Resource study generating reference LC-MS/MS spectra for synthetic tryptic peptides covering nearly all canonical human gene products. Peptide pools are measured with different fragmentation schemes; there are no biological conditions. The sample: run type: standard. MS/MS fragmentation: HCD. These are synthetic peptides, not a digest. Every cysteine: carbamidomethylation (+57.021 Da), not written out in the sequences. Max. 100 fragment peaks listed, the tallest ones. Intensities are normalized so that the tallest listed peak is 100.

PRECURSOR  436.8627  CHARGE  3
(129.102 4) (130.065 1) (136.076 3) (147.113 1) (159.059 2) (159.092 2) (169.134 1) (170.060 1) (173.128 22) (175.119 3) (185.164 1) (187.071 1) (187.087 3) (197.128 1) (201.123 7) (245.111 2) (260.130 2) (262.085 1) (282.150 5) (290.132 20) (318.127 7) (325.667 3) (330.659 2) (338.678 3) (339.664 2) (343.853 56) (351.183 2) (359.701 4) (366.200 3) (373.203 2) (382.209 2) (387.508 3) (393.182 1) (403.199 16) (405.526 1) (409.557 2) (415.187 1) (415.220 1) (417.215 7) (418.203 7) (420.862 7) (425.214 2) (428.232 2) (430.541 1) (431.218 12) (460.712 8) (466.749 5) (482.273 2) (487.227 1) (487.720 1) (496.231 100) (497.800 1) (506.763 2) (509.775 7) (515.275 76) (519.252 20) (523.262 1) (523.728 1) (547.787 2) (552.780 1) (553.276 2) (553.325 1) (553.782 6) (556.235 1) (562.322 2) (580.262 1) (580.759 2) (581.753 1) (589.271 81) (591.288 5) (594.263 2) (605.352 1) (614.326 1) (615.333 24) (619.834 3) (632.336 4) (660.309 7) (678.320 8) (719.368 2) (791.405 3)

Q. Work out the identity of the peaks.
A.
- imm. W, 159.092
- y1+, 175.119
- internal-AD, 187.071
- a2+, 290.132
- b2+, 318.127
- y6++, 338.678
- y10+++, 393.182
- y7++, 403.199
- y8++, 460.712
- y9-H2O++, 487.227
- y9-NH3++, 487.720
- y9++, 496.231
- y10-H2O++, 580.262
- y10-NH3++, 580.759
- y10++, 589.271

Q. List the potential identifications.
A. MWADEGSRNSR
Posterior probability: 0.99
Probably mixed in: PRSSYSLTQDR, charge 3, m/z 437.22; its peaks: y3+ 418.203, y4+ 519.252, b5+ 591.288, y5+ 632.336, b6+ 678.320, y6+ 719.368, b7+ 791.405